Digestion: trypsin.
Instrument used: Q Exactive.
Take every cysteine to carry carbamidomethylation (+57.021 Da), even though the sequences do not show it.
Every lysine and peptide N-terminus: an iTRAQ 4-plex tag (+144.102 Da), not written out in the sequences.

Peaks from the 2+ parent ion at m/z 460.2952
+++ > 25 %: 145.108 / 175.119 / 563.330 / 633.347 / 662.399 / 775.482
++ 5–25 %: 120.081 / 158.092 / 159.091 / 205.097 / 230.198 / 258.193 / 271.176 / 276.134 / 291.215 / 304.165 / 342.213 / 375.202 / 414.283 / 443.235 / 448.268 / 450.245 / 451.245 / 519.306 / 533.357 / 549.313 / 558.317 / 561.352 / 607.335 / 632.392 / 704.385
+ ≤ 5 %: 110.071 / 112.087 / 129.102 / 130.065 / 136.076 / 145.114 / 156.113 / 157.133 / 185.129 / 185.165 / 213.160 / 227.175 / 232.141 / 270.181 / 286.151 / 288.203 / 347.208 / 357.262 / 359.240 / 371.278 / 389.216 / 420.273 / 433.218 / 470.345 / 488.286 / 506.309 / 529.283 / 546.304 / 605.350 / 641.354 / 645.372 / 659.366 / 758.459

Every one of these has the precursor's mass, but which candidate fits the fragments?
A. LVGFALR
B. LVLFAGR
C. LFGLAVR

Final answer: A, LVGFALR. Totals of matched b and y ions: 11 for A, 8 for B and 3 for C.

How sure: 99%
Identified fragments:
- 112.087: imm(R-NH3)
- 120.081: imm(F)
- 145.108: intact tag
- 157.133: internal-AL-CO
- 158.092: y1-NH3
- 175.119: y1
- 185.129: internal-AL
- 205.097: internal-GF
- 230.198: a1
- 258.193: b1
- 271.176: y2-NH3
- 276.134: internal-GFA
- 288.203: y2
- 304.165: internal-VGF
- 342.213: y3-NH3
- 357.262: b2
- 359.240: y3
- 375.202: internal-VGFA
- 389.216: internal-GFAL
- 414.283: b3
- 506.309: y4
- 533.357: a4
- 546.304: y5-NH3
- 561.352: b4
- 563.330: y5
- 632.392: b5
- 645.372: y6-NH3
- 662.399: y6